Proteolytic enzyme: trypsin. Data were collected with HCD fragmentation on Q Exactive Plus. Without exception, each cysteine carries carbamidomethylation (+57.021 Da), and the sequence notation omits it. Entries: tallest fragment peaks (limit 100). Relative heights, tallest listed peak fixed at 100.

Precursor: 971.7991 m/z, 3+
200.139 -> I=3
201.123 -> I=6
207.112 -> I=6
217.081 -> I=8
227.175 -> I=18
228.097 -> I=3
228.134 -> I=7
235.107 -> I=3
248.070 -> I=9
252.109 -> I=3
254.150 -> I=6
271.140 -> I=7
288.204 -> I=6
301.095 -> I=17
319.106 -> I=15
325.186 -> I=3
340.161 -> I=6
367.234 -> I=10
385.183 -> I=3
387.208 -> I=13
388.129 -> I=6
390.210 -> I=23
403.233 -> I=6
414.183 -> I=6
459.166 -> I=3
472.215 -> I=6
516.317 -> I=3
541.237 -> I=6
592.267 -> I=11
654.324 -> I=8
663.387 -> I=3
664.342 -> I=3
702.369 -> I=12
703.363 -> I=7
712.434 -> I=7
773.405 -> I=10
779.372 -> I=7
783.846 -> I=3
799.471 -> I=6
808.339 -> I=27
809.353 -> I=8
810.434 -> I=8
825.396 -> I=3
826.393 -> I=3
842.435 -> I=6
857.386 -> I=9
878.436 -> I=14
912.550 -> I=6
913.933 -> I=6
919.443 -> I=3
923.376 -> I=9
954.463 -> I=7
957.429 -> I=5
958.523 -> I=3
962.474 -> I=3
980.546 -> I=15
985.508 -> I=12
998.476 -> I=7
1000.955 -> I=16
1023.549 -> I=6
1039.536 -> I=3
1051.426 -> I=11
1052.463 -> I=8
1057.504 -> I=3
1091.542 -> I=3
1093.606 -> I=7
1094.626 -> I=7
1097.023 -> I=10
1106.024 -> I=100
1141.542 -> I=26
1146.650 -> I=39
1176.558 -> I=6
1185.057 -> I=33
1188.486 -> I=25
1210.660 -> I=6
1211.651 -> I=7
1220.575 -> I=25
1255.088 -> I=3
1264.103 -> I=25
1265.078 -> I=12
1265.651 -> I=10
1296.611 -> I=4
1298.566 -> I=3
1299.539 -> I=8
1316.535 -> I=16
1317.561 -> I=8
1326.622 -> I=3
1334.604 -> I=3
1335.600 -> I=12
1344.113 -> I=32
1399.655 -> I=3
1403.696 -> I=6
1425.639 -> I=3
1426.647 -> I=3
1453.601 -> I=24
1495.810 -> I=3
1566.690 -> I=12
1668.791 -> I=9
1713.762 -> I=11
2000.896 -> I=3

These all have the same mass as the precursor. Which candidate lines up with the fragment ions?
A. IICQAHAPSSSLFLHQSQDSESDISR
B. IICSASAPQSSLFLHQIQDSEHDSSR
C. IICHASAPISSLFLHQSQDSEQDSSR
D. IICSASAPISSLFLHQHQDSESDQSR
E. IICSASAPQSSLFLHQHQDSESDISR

It's D: IICSASAPISSLFLHQHQDSESDQSR. For the b and y ions, the match counts are 6 for A, 10 for B, 10 for C, 27 for D and 10 for E.

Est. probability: 0.99
Identified fragments:
m/z 390.210: y3
m/z 592.267: y5
m/z 808.339: y7
m/z 923.376: y8
m/z 1051.426: y9
m/z 1188.486: y10
m/z 1316.535: y11
m/z 1453.601: y12
m/z 1566.690: y13
m/z 783.846: y13^2
m/z 1713.762: y14
m/z 857.386: y14^2
m/z 913.933: y15^2
m/z 957.429: y16^2
m/z 2000.896: y17
m/z 1000.955: y17^2
m/z 1057.504: y18^2
m/z 1106.024: y19^2
m/z 1141.542: y20^2
m/z 1185.057: y21^2
m/z 1220.575: y22^2
m/z 1264.103: y23^2
m/z 1344.113: y24^2
m/z 227.175: b2
m/z 387.208: b3
m/z 1097.023: b20^2
m/z 1326.622: b24^2
m/z 1299.539: y11-NH3
m/z 1176.558: y21-NH3^2
m/z 1255.088: y23-H2O^2
m/z 1335.600: y24-NH3^2
m/z 201.123: IS internal
m/z 217.081: SE internal
m/z 248.070: CS internal
m/z 301.095: CSA-H2O internal
m/z 319.106: CSA internal